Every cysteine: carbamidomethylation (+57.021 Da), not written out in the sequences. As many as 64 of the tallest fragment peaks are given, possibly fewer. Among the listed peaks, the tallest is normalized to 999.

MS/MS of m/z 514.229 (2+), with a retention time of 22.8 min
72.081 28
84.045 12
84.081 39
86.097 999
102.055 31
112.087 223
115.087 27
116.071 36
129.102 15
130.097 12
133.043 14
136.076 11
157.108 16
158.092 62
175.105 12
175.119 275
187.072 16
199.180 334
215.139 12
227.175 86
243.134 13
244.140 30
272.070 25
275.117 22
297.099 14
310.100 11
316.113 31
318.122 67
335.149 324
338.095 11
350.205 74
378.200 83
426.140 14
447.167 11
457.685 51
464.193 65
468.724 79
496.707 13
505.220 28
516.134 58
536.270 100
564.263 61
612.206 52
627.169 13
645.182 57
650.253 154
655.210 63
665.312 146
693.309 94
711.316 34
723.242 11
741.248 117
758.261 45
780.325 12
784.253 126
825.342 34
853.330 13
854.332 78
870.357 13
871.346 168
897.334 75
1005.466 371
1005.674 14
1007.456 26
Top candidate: LLEGEECR, carrying a sodium ion in place of a proton (+21.982 Da) at an undetermined site (0.90)
Marked peaks:
72.081 28 ?
84.045 12 imm E-18
84.081 39 ?
86.097 999 imm L/I
102.055 31 imm E
112.087 223 imm R-17
115.087 27 ?
116.071 36 ?
129.102 15 ?
130.097 12 ?
133.043 14 imm C(cam)
136.076 11 ?
157.108 16 y1-18
158.092 62 y1-17
175.105 12 ?
175.119 275 y1
187.072 16 internal-GE
199.180 334 a2
215.139 12 ?
227.175 86 b2
243.134 13 ?
244.140 30 ?
272.070 25 ?
275.117 22 ?
297.099 14 ?
310.100 11 ?
316.113 31 internal-GEE
318.122 67 y2-17
335.149 324 y2
338.095 11 internal-E[Cation:Na]GE
350.205 74 a3
378.200 83 b3
426.140 14 ?
447.167 11 y3-17
457.685 51 y7^2+
464.193 65 y3
468.724 79 ?
496.707 13 ?
505.220 28 parent-18^2+
516.134 58 ?
536.270 100 a5
564.263 61 b5
612.206 52 ?
627.169 13 ?
645.182 57 ?
650.253 154 y5
655.210 63 ?
665.312 146 a6
693.309 94 b6
711.316 34 ?
723.242 11 ?
741.248 117 ?
758.261 45 ?
780.325 12 ?
784.253 126 y6-17
825.342 34 a7
853.330 13 b7
854.332 78 ?
870.357 13 ?
871.346 168 ?
897.334 75 y7-17
1005.466 371 ?
1005.674 14 ?
1007.456 26 ?

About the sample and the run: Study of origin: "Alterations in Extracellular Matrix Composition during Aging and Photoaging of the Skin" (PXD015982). organism=Homo sapiens. Conditions of this sample: material: skin, hip. Protease: trypsin. The instrument in this experiment was LTQ Orbitrap Velos.